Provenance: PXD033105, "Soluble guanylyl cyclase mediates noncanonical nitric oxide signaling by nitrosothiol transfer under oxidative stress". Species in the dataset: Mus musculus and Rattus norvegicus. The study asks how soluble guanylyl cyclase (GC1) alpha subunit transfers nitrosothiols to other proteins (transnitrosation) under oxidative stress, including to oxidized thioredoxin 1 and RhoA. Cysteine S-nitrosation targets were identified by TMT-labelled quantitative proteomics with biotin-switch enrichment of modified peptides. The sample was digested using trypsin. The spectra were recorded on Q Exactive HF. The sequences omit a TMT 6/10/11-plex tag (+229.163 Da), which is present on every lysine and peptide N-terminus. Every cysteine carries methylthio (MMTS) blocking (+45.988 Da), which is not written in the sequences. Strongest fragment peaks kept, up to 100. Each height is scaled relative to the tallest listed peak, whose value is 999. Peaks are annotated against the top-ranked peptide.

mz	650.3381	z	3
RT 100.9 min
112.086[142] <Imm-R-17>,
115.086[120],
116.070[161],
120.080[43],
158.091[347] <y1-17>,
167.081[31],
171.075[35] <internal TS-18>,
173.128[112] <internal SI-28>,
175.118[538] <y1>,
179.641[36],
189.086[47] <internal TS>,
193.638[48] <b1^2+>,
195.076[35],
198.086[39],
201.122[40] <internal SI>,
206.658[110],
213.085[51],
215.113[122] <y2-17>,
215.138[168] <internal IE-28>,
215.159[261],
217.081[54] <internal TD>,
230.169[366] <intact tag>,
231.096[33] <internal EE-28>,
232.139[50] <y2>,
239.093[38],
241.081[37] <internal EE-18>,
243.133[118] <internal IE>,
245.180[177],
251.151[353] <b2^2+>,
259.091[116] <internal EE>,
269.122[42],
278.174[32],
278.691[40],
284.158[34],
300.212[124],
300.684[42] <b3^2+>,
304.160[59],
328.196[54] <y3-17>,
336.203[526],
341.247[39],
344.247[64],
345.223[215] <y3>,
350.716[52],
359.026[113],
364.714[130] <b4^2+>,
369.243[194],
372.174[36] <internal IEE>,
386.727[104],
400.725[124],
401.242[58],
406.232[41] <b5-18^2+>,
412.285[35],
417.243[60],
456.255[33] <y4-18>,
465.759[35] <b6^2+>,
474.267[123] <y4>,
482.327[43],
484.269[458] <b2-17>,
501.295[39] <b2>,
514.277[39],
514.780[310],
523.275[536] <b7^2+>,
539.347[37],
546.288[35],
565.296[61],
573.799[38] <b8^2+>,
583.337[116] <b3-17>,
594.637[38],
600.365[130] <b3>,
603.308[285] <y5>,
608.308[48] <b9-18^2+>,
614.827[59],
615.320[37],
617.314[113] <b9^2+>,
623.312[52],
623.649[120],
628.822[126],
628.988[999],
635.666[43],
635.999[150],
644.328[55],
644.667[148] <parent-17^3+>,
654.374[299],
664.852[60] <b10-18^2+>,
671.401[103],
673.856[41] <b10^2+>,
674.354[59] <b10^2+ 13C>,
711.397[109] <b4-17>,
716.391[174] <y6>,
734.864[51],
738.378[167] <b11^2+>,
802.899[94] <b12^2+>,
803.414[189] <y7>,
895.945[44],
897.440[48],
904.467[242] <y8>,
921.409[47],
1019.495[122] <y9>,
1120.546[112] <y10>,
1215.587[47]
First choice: RDVQTTDTSIEELGR
Reliability: near certain
Modified residues: only the fixed ones | Molecular formula: C77[13C]4H138N23[15N]O31 | Bond coverage: 14 of 14 | From protein: Stomatin-like protein 2, mitochondrial (Stoml2, Q4FZT0) | Order not fixed by the main ion series: none